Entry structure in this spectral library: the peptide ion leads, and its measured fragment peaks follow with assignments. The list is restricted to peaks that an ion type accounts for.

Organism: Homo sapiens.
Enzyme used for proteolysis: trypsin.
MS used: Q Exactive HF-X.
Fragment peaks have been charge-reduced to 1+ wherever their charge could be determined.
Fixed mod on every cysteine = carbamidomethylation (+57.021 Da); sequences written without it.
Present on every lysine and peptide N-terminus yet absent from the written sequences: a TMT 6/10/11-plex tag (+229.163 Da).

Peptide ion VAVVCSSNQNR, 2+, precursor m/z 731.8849
mz 101.071 abund 2 (immonium Q) | mz 112.087 abund 4 (immonium R-NH3) | mz 133.043 abund 4 (immonium C(cam)) | mz 158.093 abund 6 (y1-NH3)
mz 171.113 abund 2 (int(AV)) | mz 175.119 abund 21 (y1) | mz 230.171 abund 77 (cleaved tag) | mz 243.109 abund 3 (int(NQ))
mz 248.070 abund 2 (int(CS)) | mz 260.107 abund 2 (int(VC)) | mz 270.182 abund 2 (int(AVV)) | mz 272.136 abund 8 (y2-NH3)
mz 289.162 abund 4 (y2) | mz 301.244 abund 34 (a1) | mz 329.239 abund 39 (b1) | mz 372.282 abund 6 (a2)
mz 400.195 abund 3 (y3-NH3) | mz 400.277 abund 41 (b2) | mz 417.221 abund 3 (y3) | mz 449.146 abund 2 (int(CSSN))
mz 471.350 abund 7 (a3) | mz 499.345 abund 33 (b3) | mz 514.238 abund 5 (y4-NH3) | mz 531.264 abund 2 (y4)
mz 598.414 abund 22 (b4) | mz 618.294 abund 4 (y5) | mz 705.329 abund 7 (y6) | mz 722.882 abund 3 (precursor-H2O²⁺)
mz 758.446 abund 9 (b5) | mz 845.477 abund 5 (b6) | mz 848.334 abund 2 (y7-NH3) | mz 865.360 abund 13 (y7)
mz 914.499 abund 2 (b7-H2O) | mz 932.509 abund 3 (b7) | mz 964.429 abund 17 (y8) | mz 1046.551 abund 4 (b8)
mz 1063.498 abund 13 (y9) | mz 1117.510 abund 3 (y10-NH3) | mz 1134.535 abund 36 (y10) | mz 1174.611 abund 2 (b9)
mz 1462.767 abund 100 (precursor)
Confidence in the match: very strong, 99%

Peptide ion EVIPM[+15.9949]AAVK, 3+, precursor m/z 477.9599
mz 102.055 abund 3 (immonium E) | mz 217.101 abund 2 (int(PM[+15.9949]-CO)) | mz 230.171 abund 55 (cleaved tag) | mz 245.096 abund 25 (int(PM[+15.9949]))
mz 316.133 abund 7 (int(PM[+15.9949]A)) | mz 331.219 abund 4 (a1) | mz 359.214 abund 28 (b1) | mz 376.277 abund 54 (y1)
mz 430.287 abund 12 (a2) | mz 458.282 abund 64 (b2) | mz 475.345 abund 40 (y2) | mz 543.372 abund 9 (a3)
mz 546.383 abund 19 (y3) | mz 571.367 abund 100 (b3) | mz 617.420 abund 21 (y4) | mz 668.420 abund 11 (b4)
mz 700.458 abund 6 (y5-CH4SO) | mz 751.459 abund 1 (b5-CH4SO) | mz 797.510 abund 4 (y6-CH4SO) | mz 815.457 abund 3 (b5)
Confidence in the match: very strong, 99%